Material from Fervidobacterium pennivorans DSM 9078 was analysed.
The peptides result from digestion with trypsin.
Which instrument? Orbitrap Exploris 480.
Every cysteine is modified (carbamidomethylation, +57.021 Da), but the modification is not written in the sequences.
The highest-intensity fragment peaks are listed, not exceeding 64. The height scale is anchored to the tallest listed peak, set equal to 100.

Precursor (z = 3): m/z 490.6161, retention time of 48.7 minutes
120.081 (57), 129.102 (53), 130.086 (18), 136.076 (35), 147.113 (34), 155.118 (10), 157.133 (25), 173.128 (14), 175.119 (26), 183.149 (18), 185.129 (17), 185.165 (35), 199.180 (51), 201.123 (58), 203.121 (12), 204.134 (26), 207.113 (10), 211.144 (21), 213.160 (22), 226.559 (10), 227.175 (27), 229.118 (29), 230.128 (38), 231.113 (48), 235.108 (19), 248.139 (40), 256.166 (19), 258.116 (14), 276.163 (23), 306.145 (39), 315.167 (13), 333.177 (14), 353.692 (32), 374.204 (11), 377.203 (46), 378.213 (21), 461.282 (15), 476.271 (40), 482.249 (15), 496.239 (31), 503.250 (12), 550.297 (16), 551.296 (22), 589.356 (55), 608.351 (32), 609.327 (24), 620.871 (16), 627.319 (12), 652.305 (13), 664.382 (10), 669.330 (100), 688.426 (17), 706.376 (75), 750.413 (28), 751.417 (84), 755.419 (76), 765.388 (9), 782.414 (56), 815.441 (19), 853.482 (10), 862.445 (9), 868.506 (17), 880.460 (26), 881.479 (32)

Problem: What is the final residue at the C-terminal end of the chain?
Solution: Lysine, K.

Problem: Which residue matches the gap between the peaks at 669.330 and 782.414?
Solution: Gap: 113.084 | Match: leucine or isoleucine (L/I) | Residue mass: 113.084

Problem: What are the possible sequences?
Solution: NSRPVDLVIVTEK (0.99)

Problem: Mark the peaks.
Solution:
129.102: y1-H2O
130.086: y1-NH3
147.113: y1
230.128: y4-NH3++
377.203: y3
476.271: y4
589.356: y5
652.305: b6-NH3
669.330: b6
688.426: y6
765.388: b7-NH3
782.414: b7
881.479: b8
Another precursor seems to contribute: QFPLYEGK, charge 2, m/z 491.26; its peaks: y2 204.134, y3 333.177, y4 496.239, y5 609.327, y6 706.376